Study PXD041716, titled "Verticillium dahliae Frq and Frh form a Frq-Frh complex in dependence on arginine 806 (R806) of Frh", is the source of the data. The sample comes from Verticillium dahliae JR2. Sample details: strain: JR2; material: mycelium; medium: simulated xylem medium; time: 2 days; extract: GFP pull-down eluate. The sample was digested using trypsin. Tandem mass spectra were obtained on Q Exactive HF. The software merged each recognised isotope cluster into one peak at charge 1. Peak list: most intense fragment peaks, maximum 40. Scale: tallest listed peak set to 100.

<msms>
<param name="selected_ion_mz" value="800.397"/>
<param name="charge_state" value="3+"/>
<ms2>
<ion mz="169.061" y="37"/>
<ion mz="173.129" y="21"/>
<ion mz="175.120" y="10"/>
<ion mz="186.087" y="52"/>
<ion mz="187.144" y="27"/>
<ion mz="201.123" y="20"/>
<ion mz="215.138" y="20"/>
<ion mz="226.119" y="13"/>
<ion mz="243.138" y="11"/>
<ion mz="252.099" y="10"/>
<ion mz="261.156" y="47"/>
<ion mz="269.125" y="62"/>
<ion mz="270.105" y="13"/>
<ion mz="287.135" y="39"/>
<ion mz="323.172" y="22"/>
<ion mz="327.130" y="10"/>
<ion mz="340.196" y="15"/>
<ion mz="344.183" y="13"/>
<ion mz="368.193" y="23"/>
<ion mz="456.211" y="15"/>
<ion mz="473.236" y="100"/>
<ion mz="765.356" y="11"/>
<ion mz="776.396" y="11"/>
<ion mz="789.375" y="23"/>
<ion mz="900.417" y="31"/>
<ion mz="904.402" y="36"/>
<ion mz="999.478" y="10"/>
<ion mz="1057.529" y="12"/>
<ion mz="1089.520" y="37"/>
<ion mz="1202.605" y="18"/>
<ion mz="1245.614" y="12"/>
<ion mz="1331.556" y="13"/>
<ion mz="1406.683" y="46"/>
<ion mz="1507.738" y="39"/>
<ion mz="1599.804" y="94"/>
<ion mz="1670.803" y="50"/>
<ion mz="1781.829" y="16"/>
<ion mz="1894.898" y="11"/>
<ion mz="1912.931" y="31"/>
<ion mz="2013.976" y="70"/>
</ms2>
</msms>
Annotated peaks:
y(4): 473.236
y(17): 2013.976
b(3)-H2O: 269.125
b(2): 186.087
y(14): 1670.803
y(2): 261.156
y(12): 1406.683
b(3): 287.135
y(13): 1507.738
y(9): 1089.520
b(2)-NH3: 169.061
y(8): 904.402
y(16): 1912.931
TI-CO internal: 187.144
y(7): 789.375
b(4)-H2O: 368.193
TV-CO internal: 173.129
TI internal: 215.138
TV internal: 201.123
y(10): 1202.605
y(4)-NH3: 456.211
TIE internal: 344.183
QP internal: 226.119
PDN internal: 327.130
Best candidate: GQTVTIEYTGFLK(+57.02)DTSQPDNK (prob. 0.90)
Share of listed intensity explained: 74%; Neutral mass: 2398.169 Da